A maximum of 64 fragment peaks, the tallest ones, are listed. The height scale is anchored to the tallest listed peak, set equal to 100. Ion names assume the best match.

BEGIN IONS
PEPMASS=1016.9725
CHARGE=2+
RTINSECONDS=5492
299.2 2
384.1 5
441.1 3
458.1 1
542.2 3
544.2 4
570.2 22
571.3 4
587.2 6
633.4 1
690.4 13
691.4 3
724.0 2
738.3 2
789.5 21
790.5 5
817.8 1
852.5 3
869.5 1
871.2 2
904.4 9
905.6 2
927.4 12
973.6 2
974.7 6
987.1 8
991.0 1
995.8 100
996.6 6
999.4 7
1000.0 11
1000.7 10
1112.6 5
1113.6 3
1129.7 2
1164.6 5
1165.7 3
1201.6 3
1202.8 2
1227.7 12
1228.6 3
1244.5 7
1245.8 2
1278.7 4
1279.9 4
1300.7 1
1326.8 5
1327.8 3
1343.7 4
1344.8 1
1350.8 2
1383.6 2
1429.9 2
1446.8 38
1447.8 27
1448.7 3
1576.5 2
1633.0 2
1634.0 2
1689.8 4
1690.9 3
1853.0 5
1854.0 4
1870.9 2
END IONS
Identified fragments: 633.4 (y7) | 690.4 (y8 +G) | 789.5 (y9 +V) | 904.4 (y10 +D) | 1164.6 (y12 +FL) | 1278.7 (y13 +N) | 1446.8 (y15 +PA) | 1689.8 (y18 +GGE) | 1853.0 (y19 +Y) | 927.4 (y19++) | 587.2 (b5) | 1129.7 (b10) | 1244.5 (b11 +D) | 1343.7 (b12 +V) | 384.1 (b3-NH3) | 570.2 (b5-NH3) | 852.5 (b8-NH3) | 999.4 (b9-NH3) | 1112.6 (b10-NH3) | 1383.6 (b13-NH3) | 571.3 (b5-NH3 isotope) | 691.4 (y8 isotope) | 790.5 (y9 isotope) | 905.6 (y10 isotope) | 1113.6 (b10-NH3 isotope) | 1165.7 (y12 isotope) | 1279.9 (y13 isotope) | 1344.8 (b12 isotope) | 1447.8 (y15 isotope) | 1690.9 (y18 isotope) | 1854.0 (y19 isotope)
Best match: [Carbamyl]-HYGGEPANFLDVGGGATAEK (90%)
Modifications: carbamylation on the N-terminus
Calculated monoisotopic mass: 2031.9286 Da
Mass error: +0.9 ppm
Intensity explained: 53%
Bonds covered: 9 of 19
Source protein: Succinate--CoA ligase [ADP-forming] subunit beta (sucC, P80886)
Organism: Bacillus subtilis

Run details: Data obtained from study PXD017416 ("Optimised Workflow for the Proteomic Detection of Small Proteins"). Sample: Bacillus subtilis subsp. subtilis str. 168. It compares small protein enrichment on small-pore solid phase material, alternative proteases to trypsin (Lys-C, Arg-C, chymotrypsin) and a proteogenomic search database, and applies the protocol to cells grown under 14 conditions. Sample conditions: strain: 168 trp+; material: cells; extract: Lys-C digest; method: LTQ Orbitrap Elite, CID. The digestion used trypsin. Which fragmentation method? CID. Expect fragment mass errors of up to 0.5 m/z.